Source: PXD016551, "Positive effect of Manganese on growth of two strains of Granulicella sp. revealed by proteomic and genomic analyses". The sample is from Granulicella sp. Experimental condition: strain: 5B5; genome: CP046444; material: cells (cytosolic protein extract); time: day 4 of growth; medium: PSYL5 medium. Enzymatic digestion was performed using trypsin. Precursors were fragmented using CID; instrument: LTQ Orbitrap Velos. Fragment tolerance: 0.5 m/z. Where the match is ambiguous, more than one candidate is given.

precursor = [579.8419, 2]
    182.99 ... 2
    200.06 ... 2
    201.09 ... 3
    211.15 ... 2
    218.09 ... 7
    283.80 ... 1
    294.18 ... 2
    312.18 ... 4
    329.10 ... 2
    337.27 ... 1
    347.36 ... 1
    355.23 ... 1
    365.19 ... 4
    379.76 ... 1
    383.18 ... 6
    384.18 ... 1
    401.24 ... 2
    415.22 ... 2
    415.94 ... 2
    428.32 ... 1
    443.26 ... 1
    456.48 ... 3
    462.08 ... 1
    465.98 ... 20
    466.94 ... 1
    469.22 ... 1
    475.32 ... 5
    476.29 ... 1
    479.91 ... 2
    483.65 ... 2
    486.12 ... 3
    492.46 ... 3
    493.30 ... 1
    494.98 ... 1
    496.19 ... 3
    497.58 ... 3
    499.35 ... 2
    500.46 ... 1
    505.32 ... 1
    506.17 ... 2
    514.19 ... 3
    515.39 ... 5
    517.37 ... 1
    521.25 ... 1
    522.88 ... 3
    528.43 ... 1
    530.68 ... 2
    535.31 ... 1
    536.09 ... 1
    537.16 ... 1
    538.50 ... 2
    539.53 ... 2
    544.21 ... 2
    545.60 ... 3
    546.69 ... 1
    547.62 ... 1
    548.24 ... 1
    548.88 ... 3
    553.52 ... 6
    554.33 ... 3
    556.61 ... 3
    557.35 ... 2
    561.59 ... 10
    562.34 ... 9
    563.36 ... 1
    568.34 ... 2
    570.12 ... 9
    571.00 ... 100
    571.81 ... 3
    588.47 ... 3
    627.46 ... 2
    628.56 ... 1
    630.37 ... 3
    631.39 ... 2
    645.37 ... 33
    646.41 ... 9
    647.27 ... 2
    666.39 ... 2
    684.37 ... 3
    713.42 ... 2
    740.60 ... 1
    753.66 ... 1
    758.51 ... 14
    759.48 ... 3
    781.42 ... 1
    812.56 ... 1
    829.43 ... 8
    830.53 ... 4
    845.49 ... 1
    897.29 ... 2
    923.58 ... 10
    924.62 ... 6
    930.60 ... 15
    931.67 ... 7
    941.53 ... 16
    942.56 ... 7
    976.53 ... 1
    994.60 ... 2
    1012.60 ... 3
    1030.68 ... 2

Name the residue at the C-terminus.
Residue: lysine (K).

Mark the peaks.
200.06 y_2-H2O+, 218.09 y_2+, 312.18 b_3-H2O+, 329.10 y_3-H2O+, 383.18 b_4-H2O+, 384.18 b_4-H2O+ iso1, 401.24 b_4+, 415.22 y_8++, 465.98 y_9++, 475.32 y_4+, 476.29 y_4+ iso1, 496.19 b_5-H2O+, 514.19 b_5+, 515.39 y_10++, 571.00 parent-H2O++, 588.47 y_5+, 627.46 y_6-H2O+, 645.37 y_6+, 646.41 y_6+ iso1, 666.39 b_7-H2O+, 684.37 b_7+, 758.51 y_7+, 759.48 y_7+ iso1, 829.43 y_8+, 830.53 y_8+ iso1, 923.58 b_9-H2O+, 930.60 y_9+, 931.67 y_9+ iso1, 941.53 b_9+, 942.56 b_9+ iso1, 994.60 b_10-H2O+

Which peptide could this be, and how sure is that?
EVTALGLKEAK
Probability correct: 99%

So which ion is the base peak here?
That peak, m/z 571.00, is parent-H2O++: the whole peptide after loss of water.

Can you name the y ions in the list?
y2, y4, y5, y6, y7, y8, y9 and y10.

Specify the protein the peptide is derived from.
Large ribosomal subunit protein bL12 (rplL, A0A4Q0T4A8, Granulicella sibirica), residues 78 to 88.

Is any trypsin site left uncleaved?
No cut occurred after K8, so the count is 1.